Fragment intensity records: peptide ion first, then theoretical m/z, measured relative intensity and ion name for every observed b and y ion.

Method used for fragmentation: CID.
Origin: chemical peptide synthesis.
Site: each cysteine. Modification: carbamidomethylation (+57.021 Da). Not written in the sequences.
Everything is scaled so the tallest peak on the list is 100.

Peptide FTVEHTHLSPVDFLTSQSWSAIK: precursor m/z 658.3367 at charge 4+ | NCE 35
249.123|1.76 (b2)
260.197|5.17 (y2)
284.805|1.20 (b7^3)
302.676|1.42 (y5^2)
322.500|1.92 (b8^3)
331.234|7.19 (y3)
346.192|2.02 (y6^2)
348.192|0.36 (b3)
351.510|0.54 (b9^3)
358.174|0.80 (b6^2)
410.222|4.28 (y7^2)
416.884|0.39 (b11^3)
418.266|12.15 (y4)
453.738|8.87 (y8^2)
455.226|2.23 (b12^3)
477.234|0.95 (b4)
483.246|5.89 (b8^2)
504.249|18.48 (b13^3)
504.261|18.48 (y9^2)
541.944|15.69 (b14^3)
575.626|50.15 (b15^3)
604.345|28.00 (y5)
604.637|28.00 (b16^3)
614.293|6.81 (b5)
624.822|4.86 (b11^2)
634.338|3.81 (y11^2)
639.335|7.40 (y17^3)
647.323|8.76 (b17^3)
682.336|11.82 (b12^2)
691.377|29.37 (y6)
715.341|2.49 (b6)
718.704|2.59 (y19^3)
738.360|6.80 (b19^3)
741.385|1.45 (y13^2)
755.870|50.68 (b13^2)
761.718|6.92 (y20^3)
767.371|16.39 (b20^3)
789.912|8.54 (y14^2)
791.050|18.69 (b21^3)
812.412|51.95 (b14^2)
819.436|22.24 (y7)
828.424|2.49 (y22^3)
828.745|100.00 (b22^3)
852.400|3.13 (b7)
862.936|27.17 (b15^2)
906.452|15.32 (b16^2)
906.468|15.32 (y8)
958.499|0.85 (y17^2)
965.484|0.69 (b8)
970.481|8.55 (b17^2)
1007.516|10.51 (y9)
1013.997|5.72 (b18^2)
1052.516|1.27 (b9)
1077.553|1.00 (y19^2)
1120.600|1.43 (y10)
1149.569|0.80 (b10)
1150.553|1.48 (b20^2)
1186.071|24.21 (b21^2)
1382.695|0.09 (y12)

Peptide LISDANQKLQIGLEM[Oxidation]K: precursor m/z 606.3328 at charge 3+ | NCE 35
212.099|0.50 (y3^2)
227.175|64.84 (b2)
268.641|0.47 (y4^2)
294.148|10.28 (y2)
297.152|0.74 (y5^2)
314.207|7.81 (b3)
353.694|9.75 (y6^2)
417.723|6.75 (y7^2)
423.191|6.97 (y3)
429.234|8.25 (b4)
435.738|6.46 (b8^2)
474.265|8.72 (y8^2)
492.280|14.40 (b9^2)
500.271|18.91 (b5)
536.275|15.94 (y4)
538.313|18.31 (y9^2)
556.309|84.91 (b10^2)
593.296|100.00 (y5)
612.851|12.43 (b11^2)
614.314|3.51 (b6)
641.362|15.22 (b12^2)
659.363|40.23 (y11^2)
694.882|69.29 (y12^2)
697.904|10.85 (b13^2)
706.380|65.04 (y6)
742.373|8.21 (b7)
752.395|70.36 (y13^2)
762.425|13.39 (b14^2)
834.439|28.93 (y7)
835.943|14.38 (b15^2)
852.453|24.98 (y15^2)
870.468|9.93 (b8)
947.523|6.70 (y8)
983.552|8.07 (b9)
1075.618|0.86 (y9)
1111.611|9.61 (b10)
1203.677|0.28 (y10)
1224.695|0.56 (b11)
1281.716|0.21 (b12)
1317.719|0.04 (y11)
1388.757|0.10 (y12)
1394.800|0.15 (b13)

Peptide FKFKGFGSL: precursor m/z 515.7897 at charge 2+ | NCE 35
219.134|2.16 (y2)
276.155|25.56 (y3)
276.171|25.56 (b2)
304.674|0.30 (y6^2)
304.681|0.30 (b5^2)
378.208|0.73 (y7^2)
378.216|0.73 (b6^2)
406.726|1.25 (b7^2)
423.224|6.67 (y4)
423.239|6.67 (b3)
442.255|15.84 (y8^2)
450.242|13.46 (b8^2)
480.245|6.82 (y5)
551.334|6.01 (b4)
608.340|11.18 (y6)
608.355|11.18 (b5)
755.409|100.00 (y7)
755.424|100.00 (b6)
812.445|4.06 (b7)
883.504|1.28 (y8)
899.477|4.16 (b8)

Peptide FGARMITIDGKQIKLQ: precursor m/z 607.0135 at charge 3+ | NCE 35
205.097|0.71 (b2)
251.173|0.50 (y4^2)
260.160|7.12 (y2)
276.134|3.18 (b3)
282.142|0.63 (b5^2)
315.203|1.45 (y5^2)
338.684|0.21 (b6^2)
379.250|4.00 (y6^2)
388.255|7.03 (y3)
389.207|5.03 (b7^2)
407.761|45.19 (y7^2)
432.235|4.63 (b4)
445.749|1.91 (b8^2)
465.274|7.27 (y8^2)
501.340|15.87 (y4)
503.263|5.37 (b9^2)
521.816|2.33 (y9^2)
531.774|3.36 (b10^2)
563.276|7.01 (b5)
572.340|6.49 (y10^2)
595.821|21.88 (b11^2)
629.398|17.99 (y5)
659.850|11.09 (b12^2)
676.360|12.78 (b6)
694.403|4.66 (y12^2)
716.392|13.01 (b13^2)
757.493|2.22 (y6)
772.453|9.91 (y13^2)
777.408|10.44 (b7)
780.440|26.00 (b14^2)
814.515|6.14 (y7)
836.482|6.49 (y15^2)
836.982|100.00 (b15^2)
890.492|10.89 (b8)
929.541|14.06 (y8)
1005.519|35.77 (b9)
1042.625|1.06 (y9)
1062.540|6.41 (b10)
1143.673|0.63 (y10)
1190.635|3.88 (b11)
1318.694|0.36 (b12)
1431.778|0.36 (b13)